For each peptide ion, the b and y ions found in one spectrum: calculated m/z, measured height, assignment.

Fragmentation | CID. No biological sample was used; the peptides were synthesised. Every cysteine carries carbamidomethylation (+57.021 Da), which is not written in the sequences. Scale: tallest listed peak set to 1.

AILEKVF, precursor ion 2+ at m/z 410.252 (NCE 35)
166.086: 0.06 (y1)
185.128: 0.33 (b2)
298.213: 0.07 (b3)
318.192: 0.08 (y5(2+))
374.734: 0.02 (y6(2+))
393.250: 0.04 (y3)
427.255: 0.01 (b4)
522.292: 0.13 (y4)
555.350: 0.01 (b5)
635.376: 1.00 (y5)
654.419: 0.10 (b6)

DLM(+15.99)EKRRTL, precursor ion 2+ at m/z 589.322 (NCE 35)
337.227: 0.16 (y5(2+))
389.251: 0.04 (y3)
401.748: 0.02 (y6(2+))
473.250: 0.07 (b7(2+))
475.266: 0.06 (y7(2+))
505.196: 0.02 (b4)
523.774: 0.09 (b8(2+))
531.808: 1.00 (y8(2+))
545.352: 0.03 (y4)
673.447: 0.03 (y5)
789.392: 0.01 (b6)

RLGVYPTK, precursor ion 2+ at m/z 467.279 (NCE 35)
147.113: 0.09 (y1)
248.160: 0.05 (y2)
295.176: 0.01 (b5(2+))
327.214: 0.11 (b3)
343.703: 0.03 (b6(2+))
345.213: 0.38 (y3)
394.227: 0.05 (b7(2+))
426.282: 0.21 (b4)
508.277: 0.08 (y4)
589.346: 1.00 (b5)
607.345: 0.01 (y5)
664.366: 0.02 (y6)
686.398: 0.03 (b6)
777.451: 0.03 (y7)
787.446: 0.40 (b7)

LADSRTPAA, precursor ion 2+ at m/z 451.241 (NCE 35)
185.128: 0.32 (b2)
258.145: 0.14 (y3)
300.155: 0.10 (b3)
301.666: 0.03 (y6(2+))
322.672: 0.09 (b6(2+))
359.193: 0.15 (y4)
371.198: 0.14 (b7(2+))
387.187: 0.04 (b4)
394.698: 0.05 (y8(2+))
406.717: 1.00 (b8(2+))
515.294: 0.06 (y5)
543.289: 0.06 (b5)
602.326: 0.16 (y6)
644.336: 0.20 (b6)
717.353: 0.81 (y7)
741.389: 0.03 (b7)
788.390: 0.10 (y8)
812.426: 0.03 (b8)

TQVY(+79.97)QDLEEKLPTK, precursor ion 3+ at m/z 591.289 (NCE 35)
230.114: 0.08 (b2)
329.182: 0.02 (b3)
345.213: 0.04 (y3)
458.297: 0.02 (y4)
479.284: 0.11 (y8(2+))
536.798: 0.01 (y9(2+))
572.212: 0.01 (b4)
714.326: 0.01 (b11(2+))
715.435: 0.03 (y6)
722.342: 0.26 (y11(2+))
762.853: 0.03 (b12(2+))
771.876: 1.00 (y12(2+))
815.297: 0.05 (b6)
844.477: 0.02 (y7)

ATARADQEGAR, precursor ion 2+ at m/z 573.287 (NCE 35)
175.119: 0.12 (y1)
244.129: 0.04 (b3)
303.178: 0.34 (y3)
400.230: 0.07 (b4)
422.201: 0.01 (b8(2+))
432.220: 0.02 (y4)
450.712: 0.04 (b9(2+))
451.726: 0.05 (y8(2+))
471.267: 0.03 (b5)
486.231: 0.03 (b10(2+))
487.244: 0.04 (y9(2+))
537.768: 0.03 (y10(2+))
560.279: 1.00 (y5)
586.294: 0.95 (b6)
675.306: 0.19 (y6)
714.353: 0.06 (b7)
746.343: 0.33 (y7)
843.396: 0.53 (b8)
900.417: 0.07 (b9)
971.454: 0.33 (b10)

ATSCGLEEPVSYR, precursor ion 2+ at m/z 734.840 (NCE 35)
338.182: 0.08 (y2)
420.155: 0.03 (b4)
425.214: 0.28 (y3)
477.176: 0.02 (b5)
524.283: 0.02 (y4)
525.267: 0.01 (y9(2+))
590.260: 0.13 (b6)
605.282: 0.23 (y10(2+))
621.336: 1.00 (y5)
648.798: 0.47 (y11(2+))
699.322: 0.04 (y12(2+))
719.303: 0.19 (b7)
750.378: 0.64 (y6)
848.345: 0.33 (b8)
879.421: 0.76 (y7)
945.398: 0.01 (b9)
992.505: 0.12 (y8)
1044.467: 0.16 (b10)
1049.526: 0.28 (y9)
1131.499: 0.06 (b11)
1209.557: 0.04 (y10)
1294.562: 0.04 (b12)
1296.589: 0.05 (y11)

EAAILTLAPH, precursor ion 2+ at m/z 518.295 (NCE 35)
156.077: 0.10 (y1)
201.087: 0.04 (b2)
253.130: 0.17 (y2)
272.124: 0.11 (b3)
324.167: 0.53 (y3)
326.195: 0.02 (y6(2+))
382.737: 0.06 (y7(2+))
385.208: 0.21 (b4)
418.255: 0.05 (y8(2+))
437.251: 0.27 (y4)
453.774: 0.06 (y9(2+))
498.292: 0.26 (b5)
538.298: 0.68 (y5)
599.340: 0.10 (b6)
651.382: 1.00 (y6)
712.424: 0.24 (b7)
764.466: 0.14 (y7)
783.461: 0.09 (b8)
835.504: 0.10 (y8)
880.514: 0.02 (b9)